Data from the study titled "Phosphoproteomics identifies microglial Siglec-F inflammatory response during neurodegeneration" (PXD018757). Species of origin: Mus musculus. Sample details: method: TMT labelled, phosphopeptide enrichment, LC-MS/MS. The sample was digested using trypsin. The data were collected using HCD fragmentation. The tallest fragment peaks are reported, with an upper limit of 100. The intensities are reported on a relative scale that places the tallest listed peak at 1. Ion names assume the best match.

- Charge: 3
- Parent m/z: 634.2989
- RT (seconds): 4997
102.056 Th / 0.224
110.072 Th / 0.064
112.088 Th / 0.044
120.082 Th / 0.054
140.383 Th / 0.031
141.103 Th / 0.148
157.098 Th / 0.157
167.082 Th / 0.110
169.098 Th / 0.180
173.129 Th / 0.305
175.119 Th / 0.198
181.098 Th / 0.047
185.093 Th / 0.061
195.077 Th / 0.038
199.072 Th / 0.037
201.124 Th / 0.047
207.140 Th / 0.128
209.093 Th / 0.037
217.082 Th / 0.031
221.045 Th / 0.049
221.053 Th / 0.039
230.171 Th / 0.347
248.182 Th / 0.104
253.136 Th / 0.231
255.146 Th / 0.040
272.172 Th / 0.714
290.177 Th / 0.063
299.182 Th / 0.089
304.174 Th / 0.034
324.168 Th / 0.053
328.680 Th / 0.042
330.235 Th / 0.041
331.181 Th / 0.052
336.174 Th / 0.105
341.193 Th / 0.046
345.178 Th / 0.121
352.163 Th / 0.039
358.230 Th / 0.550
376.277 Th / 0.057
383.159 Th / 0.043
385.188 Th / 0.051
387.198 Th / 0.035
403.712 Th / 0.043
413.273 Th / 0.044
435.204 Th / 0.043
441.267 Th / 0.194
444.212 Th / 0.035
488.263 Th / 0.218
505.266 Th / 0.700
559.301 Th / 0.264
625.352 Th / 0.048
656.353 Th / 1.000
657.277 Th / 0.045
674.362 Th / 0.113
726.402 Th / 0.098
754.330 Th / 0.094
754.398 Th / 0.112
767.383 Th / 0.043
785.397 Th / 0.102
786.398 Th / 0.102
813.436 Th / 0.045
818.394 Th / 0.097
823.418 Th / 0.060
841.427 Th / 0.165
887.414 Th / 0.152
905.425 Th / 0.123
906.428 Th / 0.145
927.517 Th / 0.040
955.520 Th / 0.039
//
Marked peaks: 102.056 [E immonium], 112.088 [R-NH3 immonium], 120.082 [F immonium], 141.103 [int(PA-CO)], 157.098 [int(PS-CO)], 167.082 [int(PS-H2O)], 169.098 [int(PA)], 173.129 [int(SL-CO)], 175.119 [y1], 185.093 [int(PS)], 199.072 [int(SE-H2O)], 201.124 [int(SL)], 217.082 [int(SE)], 230.171 [whole tag], 255.146 [y2-NH3], 272.172 [y2], 328.680 [y6-H3PO4^2+], 330.235 [a1], 341.193 [y3-H3PO4], 358.230 [b1], 441.267 [b2-CH4SO], 488.263 [y4-H3PO4], 505.266 [b2], 559.301 [y5-H3PO4], 625.352 [b4-CH4SO], 656.353 [y6-H3PO4], 657.277 [y5], 754.330 [y6], 754.398 [b5-CH4SO], 785.397 [y7-H3PO4], 786.398 [y7-H3PO4 13C], 818.394 [b5], 841.427 [b6-CH4SO], 887.414 [b6-H2O], 905.425 [b6]
Sequences that fit:
1. [+229.1629]-QM[+15.9949]PSESLEPAFS[+79.9663]PR | 0.99
Formula: C76[13C]4H127N19[15N]O29PS; Calculated monoisotopic mass: 1899.8641 Da; Precursor mass error: +5.7 ppm; Cleavages seen: 8 of 13; Protein's organism: Mus musculus